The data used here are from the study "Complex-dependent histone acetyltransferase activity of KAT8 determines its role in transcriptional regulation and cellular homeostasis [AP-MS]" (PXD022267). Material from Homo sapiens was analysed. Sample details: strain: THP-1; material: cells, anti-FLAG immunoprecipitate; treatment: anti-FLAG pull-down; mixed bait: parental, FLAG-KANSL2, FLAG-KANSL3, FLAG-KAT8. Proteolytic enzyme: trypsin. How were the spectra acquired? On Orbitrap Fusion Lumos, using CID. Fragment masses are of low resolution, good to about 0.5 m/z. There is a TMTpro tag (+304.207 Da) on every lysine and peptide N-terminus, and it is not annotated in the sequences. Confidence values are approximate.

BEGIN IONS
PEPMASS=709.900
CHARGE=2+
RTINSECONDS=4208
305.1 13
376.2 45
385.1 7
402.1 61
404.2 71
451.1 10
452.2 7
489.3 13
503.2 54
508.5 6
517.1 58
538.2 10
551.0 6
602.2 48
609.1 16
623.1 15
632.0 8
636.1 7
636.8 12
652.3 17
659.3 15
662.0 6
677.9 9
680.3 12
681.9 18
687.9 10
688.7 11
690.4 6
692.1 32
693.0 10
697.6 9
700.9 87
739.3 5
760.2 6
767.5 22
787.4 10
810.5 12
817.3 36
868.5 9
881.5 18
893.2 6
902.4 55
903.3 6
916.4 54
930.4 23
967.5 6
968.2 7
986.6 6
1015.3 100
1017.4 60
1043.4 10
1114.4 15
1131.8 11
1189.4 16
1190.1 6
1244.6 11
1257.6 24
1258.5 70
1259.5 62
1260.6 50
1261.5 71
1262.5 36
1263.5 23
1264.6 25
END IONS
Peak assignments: 402.1 y3, 517.1 y4, 760.2 y7, 817.3 y8, 916.4 y9, 1015.3 y10, 404.2 b1, 503.2 b2, 602.2 b3, 659.3 b4, 787.4 b6, 902.4 b7, 1017.4 b8, 1244.6 b10, 385.1 y3-NH3, 1114.4 b9-NH3, 376.2 a1, 700.9 precursor-H2O^2, 903.3 b7 isotope
Sequence: VVVGGADDNLR
Confidence in the match: 99%
Other contenders: n/a
Modifications: only the fixed ones
Chemical formula: C54[13C]7H104N16[15N]2O20
Calculated monoisotopic mass: 1417.7850 Da
Bonds covered: 8 of 10
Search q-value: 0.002
Protein's organism: Homo sapiens
Peptide ends: one end was not made by the enzyme
Order not fixed by the main ion series: G5-A6, N9-L10